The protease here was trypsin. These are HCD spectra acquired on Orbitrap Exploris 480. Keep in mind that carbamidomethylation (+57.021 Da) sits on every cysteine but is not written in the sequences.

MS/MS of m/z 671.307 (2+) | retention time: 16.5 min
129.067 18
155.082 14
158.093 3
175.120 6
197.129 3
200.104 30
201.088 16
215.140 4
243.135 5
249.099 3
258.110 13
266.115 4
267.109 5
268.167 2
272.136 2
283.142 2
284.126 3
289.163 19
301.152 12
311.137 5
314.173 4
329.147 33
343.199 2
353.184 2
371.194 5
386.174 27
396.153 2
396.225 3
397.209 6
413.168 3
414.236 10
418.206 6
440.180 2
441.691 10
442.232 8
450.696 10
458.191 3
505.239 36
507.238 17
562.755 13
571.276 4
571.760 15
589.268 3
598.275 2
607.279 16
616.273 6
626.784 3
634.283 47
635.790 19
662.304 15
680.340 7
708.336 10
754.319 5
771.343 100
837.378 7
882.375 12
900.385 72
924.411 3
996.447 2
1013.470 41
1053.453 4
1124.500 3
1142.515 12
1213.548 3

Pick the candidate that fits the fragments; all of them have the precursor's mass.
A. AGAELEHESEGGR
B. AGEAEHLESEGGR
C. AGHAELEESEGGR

A, which is AGAELEHESEGGR. b and y ions that find a matching peak: 25 for A, 18 for B and 13 for C.

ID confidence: secure
Ions assigned:
175.12 y1 +R
289.16 y3 +GG
418.21 y4 +E
505.24 y5 +S
634.28 y6 +E
771.34 y7 +H
386.17 y7++
900.39 y8 +E
450.70 y8++
1013.47 y9 +L
507.24 y9++
1142.52 y10 +E
571.76 y10++
1213.55 y11 +A
607.28 y11++
635.79 y12++ +G
129.07 b2 +AG
200.10 b3 +A
329.15 b4 +E
442.23 b5 +L
571.28 b6 +E
708.34 b7 +H
837.38 b8 +E
924.41 b9 +S
1053.45 b10 +E
158.09 y1-NH3
272.14 y3-NH3
616.27 y6-H2O
754.32 y7-NH3
882.38 y8-H2O
441.69 y8-H2O++
996.45 y9-NH3
1124.50 y10-H2O
562.76 y10-H2O++
598.28 y11-H2O++
626.78 y12-H2O++
311.14 b4-H2O
301.15 a4
414.24 a5
680.34 a7
662.30 p-H2O++
201.09 internal AE
215.14 internal EL-CO
243.14 internal EL
249.10 internal EH-H2O
258.11 internal GAE
267.11 internal EH
314.17 internal AEL
371.19 internal GAEL
396.15 internal EHE